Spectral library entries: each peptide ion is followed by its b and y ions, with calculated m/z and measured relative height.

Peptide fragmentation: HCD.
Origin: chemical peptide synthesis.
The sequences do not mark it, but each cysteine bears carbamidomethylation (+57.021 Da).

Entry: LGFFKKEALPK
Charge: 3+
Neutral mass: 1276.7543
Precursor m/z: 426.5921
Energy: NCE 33
Peak m/z;RelativeIntensity [%];label
147.113;22;y1
171.113;10;b2
244.166;100;y2
318.181;2;b3
357.250;5;y3
407.263;9;y7^2
428.287;6;y4
480.797;22;y8^2
554.332;11;y9^2
557.329;12;y5
582.842;47;y10^2
593.345;1;b5
685.424;25;y6
813.519;13;y7
850.482;1;b7
921.519;21;b8
960.588;6;y8

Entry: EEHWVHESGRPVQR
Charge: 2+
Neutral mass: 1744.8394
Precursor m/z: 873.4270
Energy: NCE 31
Peak m/z;RelativeIntensity [%];label
175.119;50;y1
396.151;42;b3
499.299;36;y4
582.231;27;b4
675.855;18;y11^2
681.299;18;b5
744.384;100;y12^2
786.371;12;b13^2
799.453;23;y7
808.906;54;y13^2
1065.555;16;y9
1164.623;16;y10
1247.555;15;b10
1571.735;13;b13

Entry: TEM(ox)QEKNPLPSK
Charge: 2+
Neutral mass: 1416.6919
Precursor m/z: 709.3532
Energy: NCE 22
Peak m/z;RelativeIntensity [%];label
147.113;5;y1
231.098;3;b2
234.145;2;y2
331.198;100;y3
378.133;3;b3
439.190;1;b7^2
444.282;1;y4
487.716;5;b8^2
506.192;3;b4
541.334;12;y5
544.258;2;b9^2
592.784;2;b10^2
594.308;38;y10^2
635.234;10;b5
636.300;2;b11^2
655.377;11;y6
658.829;4;y11^2
763.329;4;b6
783.472;10;y7
877.372;12;b7
912.515;4;y8
1087.509;55;b9
1187.609;1;y10

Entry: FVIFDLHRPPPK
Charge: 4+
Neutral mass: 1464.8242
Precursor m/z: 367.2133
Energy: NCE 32
Peak m/z;RelativeIntensity [%];label
147.113;10;y1
219.639;2;y4^2
244.166;35;y2
244.482;3;y6^3
247.144;24;b2
282.177;4;y7^3
297.690;3;y5^2
341.218;62;y3
360.228;3;b3
366.219;59;y6^2
369.542;2;y9^3
422.761;45;y7^2
438.271;100;y4
480.275;34;y8^2
553.809;57;y9^2
594.372;49;y5
610.351;6;y10^2
731.431;44;y6
844.515;14;y7
959.542;13;y8
1106.611;1;y9